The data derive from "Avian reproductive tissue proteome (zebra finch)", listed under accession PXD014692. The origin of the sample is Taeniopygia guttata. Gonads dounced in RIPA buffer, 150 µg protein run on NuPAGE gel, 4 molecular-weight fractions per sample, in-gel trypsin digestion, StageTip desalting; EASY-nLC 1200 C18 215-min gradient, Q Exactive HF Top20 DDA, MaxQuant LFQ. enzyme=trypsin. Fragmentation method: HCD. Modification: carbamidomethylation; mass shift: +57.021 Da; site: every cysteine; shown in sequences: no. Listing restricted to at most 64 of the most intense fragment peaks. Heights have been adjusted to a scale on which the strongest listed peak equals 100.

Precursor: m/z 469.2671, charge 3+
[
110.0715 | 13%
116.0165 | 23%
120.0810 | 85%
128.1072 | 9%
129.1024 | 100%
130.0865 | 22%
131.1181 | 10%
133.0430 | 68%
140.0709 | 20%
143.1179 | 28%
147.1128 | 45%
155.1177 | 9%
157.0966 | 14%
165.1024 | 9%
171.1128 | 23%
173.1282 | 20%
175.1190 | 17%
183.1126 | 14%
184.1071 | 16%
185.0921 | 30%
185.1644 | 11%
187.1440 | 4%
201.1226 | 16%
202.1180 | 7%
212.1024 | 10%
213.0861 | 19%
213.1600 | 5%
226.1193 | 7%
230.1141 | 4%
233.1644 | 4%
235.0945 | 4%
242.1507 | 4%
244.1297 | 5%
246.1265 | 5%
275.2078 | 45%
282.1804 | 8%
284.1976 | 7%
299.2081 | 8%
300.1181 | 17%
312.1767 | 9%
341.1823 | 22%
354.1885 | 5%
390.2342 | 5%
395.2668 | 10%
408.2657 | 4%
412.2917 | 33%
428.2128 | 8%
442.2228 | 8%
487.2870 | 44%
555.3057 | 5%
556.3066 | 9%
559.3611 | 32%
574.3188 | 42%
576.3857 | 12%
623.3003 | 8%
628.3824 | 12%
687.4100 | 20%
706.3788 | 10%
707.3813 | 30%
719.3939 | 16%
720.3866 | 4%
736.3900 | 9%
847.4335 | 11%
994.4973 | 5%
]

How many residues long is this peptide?
Peptide length = 12 residues.

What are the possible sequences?
1. KAVIFCLSPDKK, probability 99%

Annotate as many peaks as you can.
147.1128 -> y1 | 275.2078 -> y2 | 390.2342 -> y3 | 487.2870 -> y4 | 574.3188 -> y5 | 687.4100 -> y6 | 847.4335 -> y7 | 994.4973 -> y8 | 299.2081 -> b3 | 412.2917 -> b4 | 559.3611 -> b5 | 719.3939 -> b6 | 129.1024 -> y1-H2O | 130.0865 -> y1-NH3 | 556.3066 -> y5-H2O | 183.1126 -> b2-NH3 | 282.1804 -> b3-NH3 | 395.2668 -> b4-NH3 | 284.1976 -> internal AVI | 300.1181 -> internal SPD | 341.1823 -> internal PDK | 428.2128 -> internal SPDK | 120.0810 -> immonium F | 133.0430 -> immonium C(cam)

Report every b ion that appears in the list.
b3, b4, b5 and b6.

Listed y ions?
y1, y2, y3, y4, y5, y6, y7 and y8.

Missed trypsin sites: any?
2 skipped, after K1 and K11.